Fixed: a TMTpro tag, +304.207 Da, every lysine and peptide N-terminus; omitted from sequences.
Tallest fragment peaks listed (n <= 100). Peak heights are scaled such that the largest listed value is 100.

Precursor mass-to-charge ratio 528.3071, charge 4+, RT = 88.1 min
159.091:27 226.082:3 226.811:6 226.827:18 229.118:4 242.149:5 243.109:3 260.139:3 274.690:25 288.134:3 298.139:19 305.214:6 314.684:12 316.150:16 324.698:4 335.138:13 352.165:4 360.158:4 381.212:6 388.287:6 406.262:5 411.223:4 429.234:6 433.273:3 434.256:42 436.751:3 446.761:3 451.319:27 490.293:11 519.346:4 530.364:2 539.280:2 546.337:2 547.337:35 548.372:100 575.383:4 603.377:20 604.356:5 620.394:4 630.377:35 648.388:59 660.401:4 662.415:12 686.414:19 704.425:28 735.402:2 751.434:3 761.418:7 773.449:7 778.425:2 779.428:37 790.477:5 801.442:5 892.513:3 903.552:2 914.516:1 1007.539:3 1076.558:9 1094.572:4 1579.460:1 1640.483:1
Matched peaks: int(LD) = 229.12, int(LQ) = 242.15, int(QN) = 243.11, y2(2+) = 274.69, int(LDS-H2O) = 298.14, cleaved tag = 305.21, int(LDS) = 316.15, int(MLD) = 360.16, a1 = 406.26, int(LDSL) = 429.23, b1 = 434.26, y1 = 451.32, a2 = 519.35, y2-H2O = 530.36, b2 = 547.34, y2 = 548.37, a3 = 620.39, b3-H2O = 630.38, b3 = 648.39, y3 = 662.42, a4 = 751.43, b4-H2O = 761.42, y4-NH3 = 773.45, b4 = 779.43, y4 = 790.48, b5 = 892.51, y5 = 903.55, b6 = 1007.54, b7-H2O = 1076.56, b7 = 1094.57
Proposed peptides:
- EITMLDSLLQNPK (near certain, 99%)
Chemical formula: C81[13C]14H162N18[15N]4O28S
Calculated mass: 2109.2001 Da
Backbone bonds with an ion: 12 of 12
Source protein: Phosphoglycerate kinase (pgk, P62410)
Protein positions: 180-192
Protein's organism: Bdellovibrio bacteriovorus
Neutral mass: 2109.199 Da
Residues whose order the peaks leave open: none

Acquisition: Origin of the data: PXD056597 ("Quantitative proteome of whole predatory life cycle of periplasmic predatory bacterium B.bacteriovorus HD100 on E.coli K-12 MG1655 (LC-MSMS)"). The sample analysed here came from Bdellovibrio bacteriovorus HD100. Sample details: strain: HD100 and K-12 MG1655; material: cell pellet; genotype: wild type; medium: Ca/HEPES buffer. For digestion, trypsin was used. Recorded on Orbitrap Fusion Lumos.